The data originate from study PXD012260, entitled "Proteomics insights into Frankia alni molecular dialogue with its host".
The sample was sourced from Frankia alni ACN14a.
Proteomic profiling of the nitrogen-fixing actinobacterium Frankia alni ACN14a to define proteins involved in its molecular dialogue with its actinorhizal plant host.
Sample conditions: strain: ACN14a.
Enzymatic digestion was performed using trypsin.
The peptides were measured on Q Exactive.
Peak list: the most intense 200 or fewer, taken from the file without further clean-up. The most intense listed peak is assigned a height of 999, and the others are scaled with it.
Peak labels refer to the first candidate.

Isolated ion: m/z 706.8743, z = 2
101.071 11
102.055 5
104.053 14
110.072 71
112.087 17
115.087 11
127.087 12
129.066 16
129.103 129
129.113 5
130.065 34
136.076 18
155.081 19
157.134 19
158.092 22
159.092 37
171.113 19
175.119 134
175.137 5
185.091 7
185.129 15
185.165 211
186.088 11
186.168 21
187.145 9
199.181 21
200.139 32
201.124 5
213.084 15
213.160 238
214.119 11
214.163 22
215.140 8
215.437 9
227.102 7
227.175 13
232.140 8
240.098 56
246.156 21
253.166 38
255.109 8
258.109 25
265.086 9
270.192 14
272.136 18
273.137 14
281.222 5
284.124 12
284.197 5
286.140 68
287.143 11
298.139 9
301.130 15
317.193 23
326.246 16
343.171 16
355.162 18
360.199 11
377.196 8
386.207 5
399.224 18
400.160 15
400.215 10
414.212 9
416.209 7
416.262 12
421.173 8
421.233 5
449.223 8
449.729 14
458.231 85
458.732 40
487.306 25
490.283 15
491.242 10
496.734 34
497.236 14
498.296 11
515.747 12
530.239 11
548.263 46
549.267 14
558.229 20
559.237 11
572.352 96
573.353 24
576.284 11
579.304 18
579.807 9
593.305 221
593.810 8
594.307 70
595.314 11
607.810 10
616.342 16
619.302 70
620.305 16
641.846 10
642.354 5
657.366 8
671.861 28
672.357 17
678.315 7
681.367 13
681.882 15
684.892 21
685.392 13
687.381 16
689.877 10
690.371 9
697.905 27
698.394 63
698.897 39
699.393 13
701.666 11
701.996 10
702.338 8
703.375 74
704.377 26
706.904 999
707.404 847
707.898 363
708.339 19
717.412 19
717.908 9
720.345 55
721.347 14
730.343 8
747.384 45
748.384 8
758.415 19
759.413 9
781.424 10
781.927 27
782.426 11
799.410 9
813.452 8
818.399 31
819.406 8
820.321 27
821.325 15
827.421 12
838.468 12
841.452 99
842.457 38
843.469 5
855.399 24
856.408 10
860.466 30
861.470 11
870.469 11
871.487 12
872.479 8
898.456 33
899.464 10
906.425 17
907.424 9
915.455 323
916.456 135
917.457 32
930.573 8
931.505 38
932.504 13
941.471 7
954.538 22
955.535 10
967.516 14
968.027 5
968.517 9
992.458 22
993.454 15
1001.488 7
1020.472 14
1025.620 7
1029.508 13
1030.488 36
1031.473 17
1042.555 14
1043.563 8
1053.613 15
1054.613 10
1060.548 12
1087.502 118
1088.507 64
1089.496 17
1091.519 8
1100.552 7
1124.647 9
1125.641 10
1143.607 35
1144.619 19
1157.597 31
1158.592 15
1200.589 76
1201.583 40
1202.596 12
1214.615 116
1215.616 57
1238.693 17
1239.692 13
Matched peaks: 175.119 y1 +R | 246.156 y2 +A | 317.193 y3 +A | 416.262 y4 +V | 616.342 y6 +EA | 703.375 y7 +S | 818.399 y8 +D | 915.455 y9 +P | 458.231 y9^2 | 1030.488 y10 +D | 515.747 y10^2 | 1087.502 y11 +G | 1200.589 y12 +L | 213.160 b2 +VL | 326.246 b3 +L | 498.296 b5 +GD | 158.092 y1-17 | 449.223 y9-18^2 | 185.165 a2 | 284.197 internal LLG | 286.140 internal LGD | 399.224 internal LLGD | 102.055 immonium E | 112.087 immonium R-17 | 129.113 immonium R | 186.168 a2 iso1 | 214.163 b2 iso1 | 287.143 internal LGD iso1 | 458.732 y9^2 iso1 | 704.377 y7 iso1 | 819.406 y8 iso1 | 916.456 y9 iso1 | 917.457 y9 iso2 | 1088.507 y11 iso1 | 1201.583 y12 iso1 | 1202.596 y12 iso2
Call: VLLGDPDSEAVAAR
Posterior probability: 99%
Other contenders: nothing close
Modified residues: none; Chemical formula: C60H101N17O22; Theoretical neutral mass: 1411.7307 Da; Error: +2.4 ppm; Bond coverage: 11 of 13; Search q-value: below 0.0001; Protein match: Phospholipase D-like domain-containing protein (FRAAL4302, Q0RHS9); Species: Frankia alni; Measured neutral mass: 1411.734 Da